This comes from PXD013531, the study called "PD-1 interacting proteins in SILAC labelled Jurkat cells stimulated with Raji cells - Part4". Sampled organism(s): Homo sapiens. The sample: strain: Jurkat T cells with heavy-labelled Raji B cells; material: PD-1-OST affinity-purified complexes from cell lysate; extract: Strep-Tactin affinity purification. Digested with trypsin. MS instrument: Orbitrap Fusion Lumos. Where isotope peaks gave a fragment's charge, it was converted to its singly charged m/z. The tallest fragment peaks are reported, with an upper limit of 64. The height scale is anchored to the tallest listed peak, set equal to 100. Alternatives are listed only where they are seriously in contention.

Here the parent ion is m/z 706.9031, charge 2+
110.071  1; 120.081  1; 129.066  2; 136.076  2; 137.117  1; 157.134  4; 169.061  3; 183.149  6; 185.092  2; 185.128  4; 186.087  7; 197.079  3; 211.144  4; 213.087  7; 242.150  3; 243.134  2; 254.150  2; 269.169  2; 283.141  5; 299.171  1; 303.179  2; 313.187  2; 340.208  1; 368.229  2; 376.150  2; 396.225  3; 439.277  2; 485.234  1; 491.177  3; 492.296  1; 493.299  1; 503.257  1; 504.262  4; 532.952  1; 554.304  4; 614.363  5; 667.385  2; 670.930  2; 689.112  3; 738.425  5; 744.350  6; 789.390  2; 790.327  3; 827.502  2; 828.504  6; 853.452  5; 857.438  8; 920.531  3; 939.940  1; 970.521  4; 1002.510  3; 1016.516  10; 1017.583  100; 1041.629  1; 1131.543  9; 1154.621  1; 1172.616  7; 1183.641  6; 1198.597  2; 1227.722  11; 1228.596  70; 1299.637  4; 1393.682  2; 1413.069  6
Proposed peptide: GQPLPPDLLQQAK[+8.0142] (0.30)
Neutral mass: 1411.792 Da
What each peak is:
137.117 → y1-H2O
169.061 → b2-NH3
186.087 → b2
283.141 → b3
368.229 → a4
396.225 → b4
614.363 → y11 2+
920.531 → y8
1017.583 → y9
1227.722 → y11